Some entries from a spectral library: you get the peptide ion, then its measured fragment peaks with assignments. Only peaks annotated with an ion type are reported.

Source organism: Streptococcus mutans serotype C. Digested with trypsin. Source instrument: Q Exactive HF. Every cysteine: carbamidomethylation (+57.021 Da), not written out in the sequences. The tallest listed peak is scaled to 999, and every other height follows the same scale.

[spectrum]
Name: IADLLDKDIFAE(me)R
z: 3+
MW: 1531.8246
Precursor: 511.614
peak_mz  rel_int  Ion
120.081  629  F immonium
157.133  562  a2
175.119  392  y1
185.128  274  b2
201.122  751  DL-CO internal
229.118  486  DL internal
244.130  140  DK internal
300.153  512  b3
318.175  96  y2
342.202  82  DLL internal
359.157  95  DKD internal
389.214  422  y3
446.747  108  y7^2
536.281  702  y4
560.798  102  y9^2
617.341  100  y10^2
649.366  661  y5
674.853  87  y11^2
764.395  955  y6
892.492  539  y7
1007.515  999  y8
1120.579  321  y9
Estimated probability: 0.90

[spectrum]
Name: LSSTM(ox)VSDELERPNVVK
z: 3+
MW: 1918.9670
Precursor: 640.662
peak_mz  rel_int  Ion
147.113  650  y1
173.129  628  y3^2
183.113  175  b2-H2O
201.123  517  b2
246.181  233  y2
249.091  184  TM(ox) internal
270.144  122  b3-H2O
643.343  237  y11^2
692.868  217  y12^2
734.392  137  y13-CH4SO^2
766.390  211  y13^2
828.431  152  y15-CH4SO^2
860.435  149  y15^2
954.563  138  y8
1083.602  182  y9
1285.678  999  y11
1384.735  208  y12
Estimated probability: 0.99